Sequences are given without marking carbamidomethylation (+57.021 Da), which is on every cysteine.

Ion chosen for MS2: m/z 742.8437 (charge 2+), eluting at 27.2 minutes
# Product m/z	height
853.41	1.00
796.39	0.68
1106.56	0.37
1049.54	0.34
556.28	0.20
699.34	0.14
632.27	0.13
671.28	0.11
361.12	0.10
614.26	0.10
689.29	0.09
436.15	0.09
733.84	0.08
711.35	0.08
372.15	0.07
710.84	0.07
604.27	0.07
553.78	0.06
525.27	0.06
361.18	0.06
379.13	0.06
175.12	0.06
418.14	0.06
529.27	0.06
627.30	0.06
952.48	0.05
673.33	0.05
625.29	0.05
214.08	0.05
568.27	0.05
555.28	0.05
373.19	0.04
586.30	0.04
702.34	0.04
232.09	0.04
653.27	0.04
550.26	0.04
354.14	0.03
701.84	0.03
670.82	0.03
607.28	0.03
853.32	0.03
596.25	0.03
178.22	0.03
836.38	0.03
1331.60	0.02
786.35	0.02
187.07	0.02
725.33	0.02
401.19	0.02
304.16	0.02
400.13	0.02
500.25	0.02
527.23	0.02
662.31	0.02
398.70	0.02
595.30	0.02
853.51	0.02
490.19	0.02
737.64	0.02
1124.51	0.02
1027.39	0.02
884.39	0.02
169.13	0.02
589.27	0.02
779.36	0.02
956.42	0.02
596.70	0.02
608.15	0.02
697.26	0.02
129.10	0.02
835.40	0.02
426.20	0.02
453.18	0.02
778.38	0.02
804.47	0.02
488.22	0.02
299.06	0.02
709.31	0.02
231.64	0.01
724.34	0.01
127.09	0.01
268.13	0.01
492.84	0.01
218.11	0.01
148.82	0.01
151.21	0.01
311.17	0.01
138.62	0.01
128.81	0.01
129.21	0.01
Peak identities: 175.12 y1; 304.16 y2; 361.18 y3; 529.27 y5; 586.30 y6; 699.34 y7; 796.39 y8; 398.70 y8^2; 853.41 y9; 952.48 y10; 1049.54 y11; 525.27 y11^2; 1106.56 y12; 553.78 y12^2; 627.30 y13^2; 670.82 y14^2; 232.09 b3; 379.13 b4; 436.15 b5; 632.27 b7; 689.29 b8; 786.35 b9; 956.42 b11; 1124.51 b13; 778.38 y8-H2O; 779.36 y8-NH3; 835.40 y9-H2O; 836.38 y9-NH3; 595.30 y13-CH4SO^2; 662.31 y14-NH3^2; 214.08 b3-H2O; 361.12 b4-H2O; 372.15 b5-CH4SO; 418.14 b5-H2O; 568.27 b7-CH4SO; 614.26 b7-H2O; 625.29 b8-CH4SO; 671.28 b8-H2O; 604.27 a7; 710.84 precursor-CH4SO^2; 733.84 precursor-H2O^2; 187.07 internal GE; 268.13 internal GPP(ox); 311.17 internal GPVG; 401.19 internal M(ox)GPV; 711.35 precursor-CH4SO^2 iso1
Proposed peptides:
1. SGSM(ox)GPVGPP(ox)GPAGER (probable, 90%)
Modifications: oxidation on M4 and oxidation on P10; Formula: C60H97N19O23S; Theoretical neutral mass: 1483.6725 Da; Share of listed intensity explained: 79%; Backbone bonds with an ion: 13 of 15; Species: Homo sapiens; Residues whose order the peaks leave open: S1-G2, P12-A13

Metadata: The biological material was derived from Homo sapiens. The study characterizes the extracellular matrix of primary liver cancers (hepatocellular carcinoma and cholangiocarcinoma) by decellularizing tumor and adjacent liver tissue and profiling the matrix proteome, alongside mechanical testing. Tumor and adjacent non-tumor matrix scaffolds from patients were analyzed by label-free proteomics, some with repeat injections. Proteolytic enzyme: trypsin. Instrument and fragmentation method: Orbitrap Fusion Lumos, HCD.